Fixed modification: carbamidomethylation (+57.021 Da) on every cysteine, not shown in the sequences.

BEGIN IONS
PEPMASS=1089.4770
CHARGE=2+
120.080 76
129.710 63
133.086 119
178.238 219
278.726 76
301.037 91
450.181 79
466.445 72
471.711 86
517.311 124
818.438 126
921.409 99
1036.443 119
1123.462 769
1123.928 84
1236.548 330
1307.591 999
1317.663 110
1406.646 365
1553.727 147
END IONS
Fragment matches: 120.080 [imm F], 517.311 [y5], 921.409 [y8], 1036.443 [y9], 1123.462 [y10], 1236.548 [y11], 1307.591 [y12], 1406.646 [y13], 1553.727 [y14]
Putative IDs:
1. MSSFGDFVALSDECDAVTAR: fairly high, 90%
Modifications: only the fixed ones
Formula: C91H140N24O34S2
Calculated mass: 2176.9405 Da
Error: -0.5 ppm
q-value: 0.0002
Protein match: Bifunctional purine biosynthesis protein ATIC (LOC113500912, A0A7E5WBW0)
Position in protein: 313-332
Observed mass: 2176.939 Da
Order not shown by the fragments: M1-D6, E13-D15, A16-R20

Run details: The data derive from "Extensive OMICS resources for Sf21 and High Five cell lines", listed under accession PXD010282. Organisms in this study: Spodoptera frugiperda and Trichoplusia ni. The protein sample was treated with trypsin for digestion. Peaks come from MaxQuant's processed lists, in which most multiply charged fragments are given as 1+.